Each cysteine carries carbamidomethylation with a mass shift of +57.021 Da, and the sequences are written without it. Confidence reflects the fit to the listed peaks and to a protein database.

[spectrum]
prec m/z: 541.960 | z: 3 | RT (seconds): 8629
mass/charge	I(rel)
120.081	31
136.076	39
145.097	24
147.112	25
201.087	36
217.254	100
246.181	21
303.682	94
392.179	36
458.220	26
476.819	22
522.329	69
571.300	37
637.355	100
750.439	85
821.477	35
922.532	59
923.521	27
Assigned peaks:
m/z 147.112: y1+ +K
m/z 246.181: y2+ +V
m/z 522.329: y4+ +YL
m/z 637.355: y5+ +D
m/z 750.439: y6+ +I
m/z 821.477: y7+ +A
m/z 922.532: y8+ +T
m/z 458.220: b5+
m/z 201.087: internal-AE
m/z 392.179: internal-IDY
m/z 136.076: imm(Y)
Peptide: SGIAEIMTAIDYLVK, 99%
Modifications: none
Molecular formula: C73H122N16O23S
Monoisotopic mass: 1622.8589 Da
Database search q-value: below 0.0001
Residues the ladder does not order: S1-E5, I6-M7, Y12-L13

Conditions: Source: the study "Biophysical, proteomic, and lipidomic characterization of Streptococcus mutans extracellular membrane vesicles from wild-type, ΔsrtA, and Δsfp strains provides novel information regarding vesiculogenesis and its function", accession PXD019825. The biological material was derived from Streptococcus mutans serotype C. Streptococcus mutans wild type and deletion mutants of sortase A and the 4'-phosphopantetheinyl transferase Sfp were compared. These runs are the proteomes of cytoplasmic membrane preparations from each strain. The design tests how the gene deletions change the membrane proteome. Sample details: material: cytoplasmic membrane; medium: Terleckyj defined medium; genotype: wild type. Enzyme: trypsin. Data acquired on Q Exactive HF.